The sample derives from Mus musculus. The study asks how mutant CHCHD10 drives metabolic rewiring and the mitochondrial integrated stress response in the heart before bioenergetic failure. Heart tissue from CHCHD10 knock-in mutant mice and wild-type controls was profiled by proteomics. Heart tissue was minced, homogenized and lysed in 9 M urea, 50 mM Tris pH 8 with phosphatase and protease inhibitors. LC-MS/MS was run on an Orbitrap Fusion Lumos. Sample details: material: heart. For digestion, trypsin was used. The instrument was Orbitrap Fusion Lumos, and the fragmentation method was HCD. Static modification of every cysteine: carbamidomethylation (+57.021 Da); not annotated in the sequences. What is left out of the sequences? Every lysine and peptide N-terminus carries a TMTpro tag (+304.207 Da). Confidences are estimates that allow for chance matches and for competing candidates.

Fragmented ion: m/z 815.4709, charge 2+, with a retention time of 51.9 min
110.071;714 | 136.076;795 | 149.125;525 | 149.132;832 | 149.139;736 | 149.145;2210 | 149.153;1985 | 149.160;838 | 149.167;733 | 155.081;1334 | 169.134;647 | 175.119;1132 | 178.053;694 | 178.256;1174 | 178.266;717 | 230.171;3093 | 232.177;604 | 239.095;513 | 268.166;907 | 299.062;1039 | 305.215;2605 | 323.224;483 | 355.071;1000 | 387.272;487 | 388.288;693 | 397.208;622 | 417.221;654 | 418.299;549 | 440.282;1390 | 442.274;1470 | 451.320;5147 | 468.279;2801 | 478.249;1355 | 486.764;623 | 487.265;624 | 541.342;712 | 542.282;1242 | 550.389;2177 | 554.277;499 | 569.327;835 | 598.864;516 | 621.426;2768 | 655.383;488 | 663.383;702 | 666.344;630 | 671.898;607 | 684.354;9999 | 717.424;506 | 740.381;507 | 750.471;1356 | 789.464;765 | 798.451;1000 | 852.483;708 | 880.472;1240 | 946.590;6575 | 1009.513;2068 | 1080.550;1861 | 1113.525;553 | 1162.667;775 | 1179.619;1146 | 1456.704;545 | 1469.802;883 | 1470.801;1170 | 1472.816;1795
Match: YTDPVEAVK 0.99
Elemental formula: C62[13C]14H122N12[15N]4O22
Calculated monoisotopic mass: 1628.9271 Da
Precursor mass error: +0.1 ppm
Share of listed intensity explained: 53%
Cleavages seen: 7 of 8
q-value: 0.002
Source protein: Succinyl-CoA:3-ketoacid coenzyme A transferase 1, mitochondrial (Oxct1, Q9D0K2)
Observed mass: 1628.927 Da
Termini: one end was not made by the enzyme
Interpreted peaks: 136.076 imm Y, 305.215 intact tag, 397.208 internal PVEA, 440.282 a1+, 451.320 y1+, 468.279 b1+, 550.389 y2+, 569.327 b2+, 621.426 y3+, 666.344 b3-H2O+, 684.354 b3+, 750.471 y4+, 852.483 a5+, 880.472 b5+, 946.590 y6+, 1009.513 b6+, 1080.550 b7+, 1162.667 y8+, 1179.619 b8+